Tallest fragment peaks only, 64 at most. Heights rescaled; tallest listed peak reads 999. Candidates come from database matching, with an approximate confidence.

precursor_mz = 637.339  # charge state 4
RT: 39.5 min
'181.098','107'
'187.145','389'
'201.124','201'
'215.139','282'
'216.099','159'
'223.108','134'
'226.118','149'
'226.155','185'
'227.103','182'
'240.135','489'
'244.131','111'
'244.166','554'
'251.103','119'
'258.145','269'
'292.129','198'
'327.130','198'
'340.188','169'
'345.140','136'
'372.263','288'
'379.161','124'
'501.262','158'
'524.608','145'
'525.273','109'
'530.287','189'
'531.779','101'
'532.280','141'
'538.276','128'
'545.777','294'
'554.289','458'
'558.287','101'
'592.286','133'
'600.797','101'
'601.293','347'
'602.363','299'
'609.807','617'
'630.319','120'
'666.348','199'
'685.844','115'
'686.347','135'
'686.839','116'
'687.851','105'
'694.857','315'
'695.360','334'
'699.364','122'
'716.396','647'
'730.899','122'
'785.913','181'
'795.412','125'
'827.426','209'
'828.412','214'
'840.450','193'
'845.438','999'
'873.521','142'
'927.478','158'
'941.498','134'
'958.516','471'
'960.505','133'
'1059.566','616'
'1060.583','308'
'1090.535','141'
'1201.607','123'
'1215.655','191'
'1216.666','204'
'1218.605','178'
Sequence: KDEKPELSYQIGVTLENTEKPK (99%)
PTMs: none | Calculated monoisotopic mass: 2545.3275 Da | Matched intensity: 80% | Bonds covered: 14 of 21
Peaks accounted for: internal-TL-CO 187.15, internal-LS 201.12, internal-TL 215.14, internal-NT 216.10, internal-SY-CO 223.11, b2-H2O 226.12, y2-H2O 226.16, b2-NH3 227.10, internal-EK-H2O 240.14, b2 244.13, y2 244.17, internal-SY 251.10, internal-EK 258.15, internal-YQ 292.13, internal-ENT-H2O 327.13, internal-PEL 340.19, internal-ENT 345.14, y3 372.26, internal-SYQ 379.16, b4 501.26, y9²⁺ 530.29, b9²⁺ 545.78, b10-H2O²⁺ 600.80, b10-NH3²⁺ 601.29, b10²⁺ 609.81, b11²⁺ 666.35, b12-H2O²⁺ 685.84, b12-NH3²⁺ 686.35, b12²⁺ 694.86, b12²⁺ 13C 695.36, y6-NH3 699.36, y6 716.40, b14-H2O²⁺ 785.91, y7-H2O 827.43, y7-NH3 828.41, b7 840.45, y7 845.44, b8 927.48, y8-NH3 941.50, y8 958.52, y9 1059.57, b9 1090.54, y11 1215.66, y11 13C 1216.67, b10 1218.61

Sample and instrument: The sample was sourced from Fusarium graminearum. Sample conditions: extract: stress granule-enriched fraction. Digestion: trypsin. These spectra were measured on Q Exactive.